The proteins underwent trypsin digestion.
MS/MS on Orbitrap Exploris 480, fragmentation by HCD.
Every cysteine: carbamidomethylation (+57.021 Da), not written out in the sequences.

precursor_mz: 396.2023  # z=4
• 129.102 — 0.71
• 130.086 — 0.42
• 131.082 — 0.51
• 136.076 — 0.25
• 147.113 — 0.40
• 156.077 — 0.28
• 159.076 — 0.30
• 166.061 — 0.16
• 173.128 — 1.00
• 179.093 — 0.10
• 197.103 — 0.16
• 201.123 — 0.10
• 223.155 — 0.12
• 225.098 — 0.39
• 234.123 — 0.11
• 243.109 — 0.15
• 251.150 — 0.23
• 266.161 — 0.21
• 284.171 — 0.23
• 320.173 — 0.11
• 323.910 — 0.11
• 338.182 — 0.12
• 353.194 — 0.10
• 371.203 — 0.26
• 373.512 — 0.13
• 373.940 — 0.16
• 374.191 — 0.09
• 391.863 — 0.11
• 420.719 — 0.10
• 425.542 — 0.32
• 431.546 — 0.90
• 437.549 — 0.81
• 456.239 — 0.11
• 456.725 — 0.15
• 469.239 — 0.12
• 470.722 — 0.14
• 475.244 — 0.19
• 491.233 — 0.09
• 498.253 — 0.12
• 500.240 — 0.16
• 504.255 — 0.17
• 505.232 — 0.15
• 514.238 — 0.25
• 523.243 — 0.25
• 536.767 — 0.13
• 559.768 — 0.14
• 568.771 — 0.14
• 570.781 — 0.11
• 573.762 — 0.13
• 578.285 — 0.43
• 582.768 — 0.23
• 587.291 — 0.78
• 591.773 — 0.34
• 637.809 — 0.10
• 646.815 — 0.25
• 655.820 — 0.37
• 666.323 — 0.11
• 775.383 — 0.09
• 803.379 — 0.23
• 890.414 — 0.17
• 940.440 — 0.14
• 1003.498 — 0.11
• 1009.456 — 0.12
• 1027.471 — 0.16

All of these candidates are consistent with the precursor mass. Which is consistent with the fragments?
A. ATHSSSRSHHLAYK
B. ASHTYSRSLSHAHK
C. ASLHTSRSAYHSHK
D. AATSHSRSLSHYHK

Best fit: C

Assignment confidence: 0.99
Peaks accounted for: 147.113: y1; 284.171: y2; 371.203: y3; 536.767: y9²⁺; 587.291: y10²⁺; 391.863: y10³⁺; 655.820: y11²⁺; 437.549: y11³⁺; 475.244: y12³⁺; 504.255: y13³⁺; 159.076: b2; 420.719: b8²⁺; 456.239: b9²⁺; 129.102: y1-H2O; 130.086: y1-NH3; 266.161: y2-H2O; 353.194: y3-H2O; 491.233: y4-NH3; 578.285: y10-H2O²⁺; 646.815: y11-H2O²⁺; 131.082: a2; 320.173: int(SLH-H2O); 338.182: int(SLH); 136.076: imm. Y